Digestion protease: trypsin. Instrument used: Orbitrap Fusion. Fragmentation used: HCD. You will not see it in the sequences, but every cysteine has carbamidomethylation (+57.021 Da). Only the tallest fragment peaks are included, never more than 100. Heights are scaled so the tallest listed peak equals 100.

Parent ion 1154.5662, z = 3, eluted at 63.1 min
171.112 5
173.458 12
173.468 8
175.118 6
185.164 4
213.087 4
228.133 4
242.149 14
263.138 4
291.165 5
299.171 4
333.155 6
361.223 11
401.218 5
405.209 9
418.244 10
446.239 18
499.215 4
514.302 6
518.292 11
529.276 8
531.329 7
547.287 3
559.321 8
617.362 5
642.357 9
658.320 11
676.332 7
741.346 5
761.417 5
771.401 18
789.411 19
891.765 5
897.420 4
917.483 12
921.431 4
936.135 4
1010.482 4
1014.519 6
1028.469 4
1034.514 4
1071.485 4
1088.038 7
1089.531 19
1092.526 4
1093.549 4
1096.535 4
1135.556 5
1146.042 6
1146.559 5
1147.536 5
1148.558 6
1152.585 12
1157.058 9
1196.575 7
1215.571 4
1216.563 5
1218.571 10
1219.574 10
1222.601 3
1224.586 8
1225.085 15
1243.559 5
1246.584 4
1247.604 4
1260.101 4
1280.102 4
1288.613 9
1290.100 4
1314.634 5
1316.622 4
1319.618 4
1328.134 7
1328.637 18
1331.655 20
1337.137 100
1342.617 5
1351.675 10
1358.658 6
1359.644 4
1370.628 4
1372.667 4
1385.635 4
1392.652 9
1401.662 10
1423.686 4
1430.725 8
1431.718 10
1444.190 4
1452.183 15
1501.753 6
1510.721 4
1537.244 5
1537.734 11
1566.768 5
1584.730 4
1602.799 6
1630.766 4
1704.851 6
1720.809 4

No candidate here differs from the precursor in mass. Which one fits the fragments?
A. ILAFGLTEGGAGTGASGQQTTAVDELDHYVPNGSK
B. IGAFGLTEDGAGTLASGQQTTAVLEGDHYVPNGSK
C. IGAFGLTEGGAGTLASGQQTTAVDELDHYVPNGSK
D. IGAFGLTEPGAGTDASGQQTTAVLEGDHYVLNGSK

IGAFGLTEPGAGTDASGQQTTAVLEGDHYVLNGSK, listed as D. Matched b and y fragment ions: 3 for A, 13 for B, 12 for C and 27 for D.

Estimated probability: 0.99
Fragment ions:
y(3)	291.165
y(4)	405.209
y(5)	518.292
y(6)	617.362
y(8)	917.483
y(10)	1089.531
y(11)	1218.571
y(12)	1331.655
y(13)	1430.725
y(14)	1501.753
y(15)	1602.799
y(21)²⁺	1088.038
y(24)²⁺	1224.586
y(25)²⁺	1260.101
y(26)²⁺	1288.613
y(27)²⁺	1337.137
y(28)²⁺	1401.662
y(29)²⁺	1452.183
y(31)²⁺	1537.244
b(2)	171.112
b(3)	242.149
b(5)	446.239
b(6)	559.321
b(8)	789.411
b(11)	1014.519
b(15)	1358.658
b(18)	1630.766
y(12)-NH3	1314.634
y(24)-H2O²⁺	1215.571
y(26)-NH3²⁺	1280.102
y(27)-H2O²⁺	1328.134
y(27)-NH3²⁺	1328.637
y(28)-H2O²⁺	1392.652
b(7)-H2O	642.357
b(8)-H2O	771.401
a(5)	418.244
a(6)	531.329
a(8)	761.417
p-H2O³⁺	1148.558
int. LN	228.133
int. YV	263.138
int. GAFG	333.155
int. PGAGTD	499.215
y(11)+i	1219.574
y(24)²⁺+i	1225.085
y(13)+i	1431.718
y(31)²⁺+i	1537.734